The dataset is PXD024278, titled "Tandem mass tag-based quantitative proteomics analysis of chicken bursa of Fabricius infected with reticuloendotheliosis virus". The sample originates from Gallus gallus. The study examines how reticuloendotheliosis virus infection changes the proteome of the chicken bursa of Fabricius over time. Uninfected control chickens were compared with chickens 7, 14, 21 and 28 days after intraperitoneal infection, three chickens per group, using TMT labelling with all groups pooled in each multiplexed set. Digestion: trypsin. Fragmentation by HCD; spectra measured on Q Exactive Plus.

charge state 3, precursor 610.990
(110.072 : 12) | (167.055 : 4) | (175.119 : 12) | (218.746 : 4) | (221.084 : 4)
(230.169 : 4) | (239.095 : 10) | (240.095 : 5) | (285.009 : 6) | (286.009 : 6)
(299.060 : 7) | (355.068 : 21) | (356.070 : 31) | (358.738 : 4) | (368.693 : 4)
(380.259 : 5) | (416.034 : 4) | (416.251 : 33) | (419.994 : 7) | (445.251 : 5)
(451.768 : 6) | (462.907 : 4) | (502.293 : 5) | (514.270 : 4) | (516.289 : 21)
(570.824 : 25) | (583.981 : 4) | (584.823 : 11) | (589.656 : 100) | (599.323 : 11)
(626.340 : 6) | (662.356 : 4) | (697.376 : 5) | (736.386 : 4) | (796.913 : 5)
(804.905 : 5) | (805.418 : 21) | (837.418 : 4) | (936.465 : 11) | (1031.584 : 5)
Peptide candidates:
* [+229.1629]-K[+229.1629]EDAEHM[+15.9949]AAAQR 0.99
Molecular formula: C70[13C]8H129N21[15N]2O25S
Backbone bonds with an ion: 8 of 11
Source protein: ARF guanine nucleotide exchange factor 2 (ARFGEF2, A0A8V0ZYW9)
Order not fixed by the main ion series: K1-E2, A9-Q11
Assigned peaks:
(110.072 : 12) = imm(H) | (167.055 : 4) = unassigned | (175.119 : 12) = y1 | (218.746 : 4) = unassigned | (221.084 : 4) = unassigned
(230.169 : 4) = intact tag | (239.095 : 10) = unassigned | (240.095 : 5) = unassigned | (285.009 : 6) = unassigned | (286.009 : 6) = unassigned
(299.060 : 7) = unassigned | (355.068 : 21) = unassigned | (356.070 : 31) = unassigned | (358.738 : 4) = b2++ | (368.693 : 4) = unassigned
(380.259 : 5) = unassigned | (416.034 : 4) = unassigned | (416.251 : 33) = b3++ | (419.994 : 7) = unassigned | (445.251 : 5) = y4
(451.768 : 6) = b4++ | (462.907 : 4) = unassigned | (502.293 : 5) = unassigned | (514.270 : 4) = unassigned | (516.289 : 21) = y5
(570.824 : 25) = unassigned | (583.981 : 4) = unassigned | (584.823 : 11) = b6++ | (589.656 : 100) = precursor-CH4SO+++ | (599.323 : 11) = y6-CH4SO
(626.340 : 6) = unassigned | (662.356 : 4) = unassigned | (697.376 : 5) = unassigned | (736.386 : 4) = y7-CH4SO | (796.913 : 5) = unassigned
(804.905 : 5) = unassigned | (805.418 : 21) = unassigned | (837.418 : 4) = unassigned | (936.465 : 11) = y9-CH4SO | (1031.584 : 5) = b5